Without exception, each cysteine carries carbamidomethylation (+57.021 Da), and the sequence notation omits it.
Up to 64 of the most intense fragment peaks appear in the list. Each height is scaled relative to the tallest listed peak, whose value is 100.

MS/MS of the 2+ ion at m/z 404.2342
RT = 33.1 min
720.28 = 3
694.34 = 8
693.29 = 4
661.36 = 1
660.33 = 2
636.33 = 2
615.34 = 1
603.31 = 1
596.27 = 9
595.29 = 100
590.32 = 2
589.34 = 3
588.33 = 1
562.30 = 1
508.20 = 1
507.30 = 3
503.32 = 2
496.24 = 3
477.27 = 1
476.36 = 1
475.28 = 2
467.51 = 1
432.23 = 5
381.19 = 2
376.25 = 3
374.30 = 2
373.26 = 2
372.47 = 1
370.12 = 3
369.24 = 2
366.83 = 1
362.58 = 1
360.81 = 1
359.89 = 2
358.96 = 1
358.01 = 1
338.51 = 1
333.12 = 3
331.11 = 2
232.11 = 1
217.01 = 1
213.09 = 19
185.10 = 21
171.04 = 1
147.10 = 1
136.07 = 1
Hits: {"IVYVADK": 0.95}
Elemental formula: C38H62N8O11
Monoisotopic mass: 806.4538 Da
Precursor mass error: +0.1 ppm
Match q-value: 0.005
From protein: Probable nicotinate-nucleotide adenylyltransferase (nadD, Q600I1)
Residues: 301-307
Protein's organism: Mesomycoplasma hyopneumoniae
Fragment annotation:
- a(2), 185.10
- b(2), 213.09
- y(3), 333.12
- b(3), 376.25
- y(4), 432.23
- y(5), 595.29
- y(5) isotope, 596.27
- y(6), 694.34

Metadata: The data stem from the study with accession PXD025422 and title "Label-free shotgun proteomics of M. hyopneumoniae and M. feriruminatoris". The study's record names Mesomycoplasma hyopneumoniae 232 and Mycoplasma feriruminatoris. Washed cell pellets lysed in urea or SDS (FASP) buffer, reduced, alkylated, digested with Lys-C then trypsin, C18 desalted; nanoLC C18 120 min gradient on LTQ-Orbitrap Velos Pro, positive DDA top-20 CID. Conditions of this sample: strain: 232; material: cells; medium: Hayflick medium without glucose with 0.5% sodium pyruvate; time: 48 h growth. Enzyme used for proteolysis: trypsin. Spectra were acquired by CID fragmentation; the instrument was LTQ Orbitrap Velos. Fragments were measured at unit resolution, so match them within 0.5 m/z.